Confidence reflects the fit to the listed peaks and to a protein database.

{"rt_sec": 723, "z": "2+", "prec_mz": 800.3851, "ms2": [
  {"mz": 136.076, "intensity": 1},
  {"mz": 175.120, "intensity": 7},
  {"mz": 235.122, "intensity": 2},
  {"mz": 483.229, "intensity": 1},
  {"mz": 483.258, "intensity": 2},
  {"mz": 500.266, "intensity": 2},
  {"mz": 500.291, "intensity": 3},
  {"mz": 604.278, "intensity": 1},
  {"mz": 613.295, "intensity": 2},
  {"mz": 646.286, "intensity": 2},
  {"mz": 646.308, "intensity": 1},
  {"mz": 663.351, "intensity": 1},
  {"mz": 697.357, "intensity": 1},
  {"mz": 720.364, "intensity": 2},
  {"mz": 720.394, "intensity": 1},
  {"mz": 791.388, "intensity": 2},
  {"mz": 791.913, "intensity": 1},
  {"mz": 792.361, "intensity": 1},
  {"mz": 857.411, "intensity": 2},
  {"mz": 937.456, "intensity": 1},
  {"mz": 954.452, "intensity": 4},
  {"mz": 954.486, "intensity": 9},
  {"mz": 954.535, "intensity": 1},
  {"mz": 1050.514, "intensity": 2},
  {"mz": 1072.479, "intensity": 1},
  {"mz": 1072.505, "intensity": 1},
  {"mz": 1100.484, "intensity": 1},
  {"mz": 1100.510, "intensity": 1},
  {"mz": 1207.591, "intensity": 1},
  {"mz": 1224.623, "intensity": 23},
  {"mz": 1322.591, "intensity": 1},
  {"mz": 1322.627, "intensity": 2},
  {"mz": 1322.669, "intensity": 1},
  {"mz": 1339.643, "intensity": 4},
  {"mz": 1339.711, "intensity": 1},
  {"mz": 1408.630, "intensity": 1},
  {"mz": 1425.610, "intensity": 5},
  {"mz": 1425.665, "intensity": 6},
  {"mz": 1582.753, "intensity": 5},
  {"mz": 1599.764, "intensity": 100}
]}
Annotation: 175.120 -> y(1) +R, 500.291 -> y(4) +PLD, 663.351 -> y(5) +Y, 720.364 -> y(6) +G, 857.411 -> y(7) +H, 954.486 -> y(8) +P, 1224.623 -> y(10) +NR, 1339.643 -> y(11) +D, 646.286 -> b(5), 1100.484 -> b(9), 1425.665 -> b(12) +PLD, 483.258 -> y(4)-NH3, 646.308 -> y(5)-NH3, 937.456 -> y(8)-NH3, 1207.591 -> y(10)-NH3, 1322.627 -> y(11)-NH3, 1408.630 -> b(12)-NH3, 791.388 -> prec-H2O^2, 1599.764 -> prec, 483.229 -> internal-PDNR, 136.076 -> imm. Y
Match: YPDNRPHGYPLDR - secure
Chemical formula: C71H102N22O21; Theoretical neutral mass: 1598.7590 Da; Bonds covered: 8 of 12; Measured neutral mass: 1598.756 Da; Order not fixed by the main ion series: Y1-P2, N4-R5, P10-D12

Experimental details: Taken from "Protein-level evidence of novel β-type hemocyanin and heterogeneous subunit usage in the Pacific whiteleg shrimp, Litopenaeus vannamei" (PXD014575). Material from Penaeus vannamei was analysed. Sample details: material: hemolymph. Digestion was done with trypsin. The experiment used TripleTOF 5600 as its mass spectrometer.